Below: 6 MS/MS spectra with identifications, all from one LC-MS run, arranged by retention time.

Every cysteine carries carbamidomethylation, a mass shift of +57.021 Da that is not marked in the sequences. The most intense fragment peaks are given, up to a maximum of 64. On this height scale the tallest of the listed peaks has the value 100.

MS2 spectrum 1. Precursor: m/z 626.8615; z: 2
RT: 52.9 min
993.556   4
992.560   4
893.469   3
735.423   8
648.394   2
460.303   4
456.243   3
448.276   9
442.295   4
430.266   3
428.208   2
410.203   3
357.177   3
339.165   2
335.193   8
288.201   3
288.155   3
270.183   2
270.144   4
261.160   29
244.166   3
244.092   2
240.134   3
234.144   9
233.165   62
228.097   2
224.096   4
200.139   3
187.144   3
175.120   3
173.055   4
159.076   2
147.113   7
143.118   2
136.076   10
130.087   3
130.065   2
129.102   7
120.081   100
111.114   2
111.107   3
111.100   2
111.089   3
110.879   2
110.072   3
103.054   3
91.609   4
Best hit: FLASVSTVLTSK (99%)
Modifications: none; Stretches of unproven order: F1-L2, A3-V5, T7-V8
Assignments: 120.081 (F immonium) | 129.102 (y1-H2O) | 130.087 (y1-NH3) | 147.113 (y1) | 159.076 (internal AS) | 233.165 (a2) | 234.144 (y2) | 261.160 (b2) | 270.144 (internal VST-H2O) | 288.155 (internal VST) | 335.193 (y3) | 430.266 (y4-H2O) | 448.276 (y4) | 648.394 (y6) | 735.423 (y7) | 992.560 (y10) | 993.556 (y10 isotope)

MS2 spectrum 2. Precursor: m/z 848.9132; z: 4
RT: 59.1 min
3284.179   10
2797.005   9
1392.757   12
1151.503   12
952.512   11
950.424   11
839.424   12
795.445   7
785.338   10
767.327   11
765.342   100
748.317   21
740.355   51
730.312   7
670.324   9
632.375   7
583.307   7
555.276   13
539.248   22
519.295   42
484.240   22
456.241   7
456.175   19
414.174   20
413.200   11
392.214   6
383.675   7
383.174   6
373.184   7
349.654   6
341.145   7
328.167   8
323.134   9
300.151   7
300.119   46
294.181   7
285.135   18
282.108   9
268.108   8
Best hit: FHEFHSPALEDADFDNKPMVLLVGQYSTGK (90%)
Modifications: none; Stretches of unproven order: F1-H2, F4-H5, P7-K17, P18-L21, G24-Q25, S27-K30
Assignments: 285.135 (b2) | 328.167 (internal PMV) | 349.654 (b5++) | 392.214 (y4) | 414.174 (b3) | 555.276 (y5) | 740.355 (y7) | 767.327 (b6-H2O) | 785.338 (b6) | 839.424 (y8) | 952.512 (y9) | 1392.757 (y13)

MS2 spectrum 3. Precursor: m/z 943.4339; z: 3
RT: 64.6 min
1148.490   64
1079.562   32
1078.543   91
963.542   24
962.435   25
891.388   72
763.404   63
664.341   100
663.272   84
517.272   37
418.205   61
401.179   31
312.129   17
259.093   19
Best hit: REDFDVEAADSAGNCLDSLVFVAGDR (90%)
Modifications: only the fixed ones; Stretches of unproven order: R1-D3, F4-D5, V6-E7, A9-D10, S11-L16, S18-L19, A23-R26
Assignments: 401.179 (b3) | 418.205 (y4) | 517.272 (y5) | 663.272 (b5) | 664.341 (y6) | 763.404 (y7) | 891.388 (b7) | 962.435 (b8) | 963.542 (y9) | 1078.543 (y10) | 1148.490 (b10)

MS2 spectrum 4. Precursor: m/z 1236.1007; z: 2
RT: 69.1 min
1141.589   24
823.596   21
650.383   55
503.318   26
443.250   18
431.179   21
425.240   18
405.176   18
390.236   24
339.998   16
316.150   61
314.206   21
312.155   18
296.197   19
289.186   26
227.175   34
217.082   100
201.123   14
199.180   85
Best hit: LISEVDSDGDGEISFQEFLTAAK (90%)
Modifications: none; Stretches of unproven order: V5-I13, S14-E17, A21-K23
Assignments: 199.180 (a2) | 201.123 (y2-NH3) | 217.082 (internal SE) | 227.175 (b2) | 289.186 (y3) | 296.197 (b3-H2O) | 314.206 (b3) | 316.150 (internal SEV) | 390.236 (y4) | 405.176 (internal FQE) | 425.240 (b4-H2O) | 431.179 (internal SEVD) | 443.250 (b4) | 503.318 (y5) | 650.383 (y6) | 1141.589 (y10)

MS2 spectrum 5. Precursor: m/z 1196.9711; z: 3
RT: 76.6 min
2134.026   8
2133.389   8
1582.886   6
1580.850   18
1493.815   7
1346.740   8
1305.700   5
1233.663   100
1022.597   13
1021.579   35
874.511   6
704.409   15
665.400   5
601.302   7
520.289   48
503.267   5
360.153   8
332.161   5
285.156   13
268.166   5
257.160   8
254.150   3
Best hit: GGAVPIGIGIGNADITEMQTISFIPDFAVAIPTFR (90%)
Modifications: none; Stretches of unproven order: G1-V4, P5-I8, G9-I15, T16-I21, P25-D26, A28-V29, A30-I31, P32-R35
Assignments: 257.160 (a4) | 268.166 (internal AVP) | 285.156 (b4) | 360.153 (internal PDF) | 503.267 (y4-NH3) | 520.289 (y4) | 601.302 (internal PDFAVA) | 665.400 (b8) | 704.409 (y6) | 874.511 (y8) | 1021.579 (y9) | 1233.663 (y11) | 1305.700 (b15) | 1346.740 (y12) | 1493.815 (y13) | 1580.850 (y14)

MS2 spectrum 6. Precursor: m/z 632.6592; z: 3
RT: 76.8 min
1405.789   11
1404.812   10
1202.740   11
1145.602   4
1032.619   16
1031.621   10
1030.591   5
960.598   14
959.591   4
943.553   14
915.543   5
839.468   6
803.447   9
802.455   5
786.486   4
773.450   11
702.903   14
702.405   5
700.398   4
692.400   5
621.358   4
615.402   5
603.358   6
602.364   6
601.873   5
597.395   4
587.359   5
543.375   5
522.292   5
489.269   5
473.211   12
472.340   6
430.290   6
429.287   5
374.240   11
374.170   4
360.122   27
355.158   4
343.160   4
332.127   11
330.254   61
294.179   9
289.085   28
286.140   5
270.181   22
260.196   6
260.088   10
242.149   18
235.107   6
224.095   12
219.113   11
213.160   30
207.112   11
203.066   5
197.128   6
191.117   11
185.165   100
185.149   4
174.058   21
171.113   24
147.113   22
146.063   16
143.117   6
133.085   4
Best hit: (+42.01)-MDALQLANSAFAVDLFK (99%)
Modifications: acetylation on the N-terminus; Stretches of unproven order: Q5-A10, D14-L15
Assignments: 146.063 (a1) | 147.113 (y1) | 174.058 (b1) | 286.140 (internal AVD) | 289.085 (b2) | 294.179 (y2) | 332.127 (a3) | 360.122 (b3) | 473.211 (b4) | 522.292 (y4) | 621.358 (y5) | 692.400 (y6) | 839.468 (y7)

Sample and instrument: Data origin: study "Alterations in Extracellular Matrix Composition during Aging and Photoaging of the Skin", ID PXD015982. Biological source: Homo sapiens. The sample: material: skin, forearm (sun-exposed); extract: cellular fraction (NaCl/CHAPS). Proteins were cut into peptides with trypsin. Instrument for these spectra: LTQ Orbitrap Velos.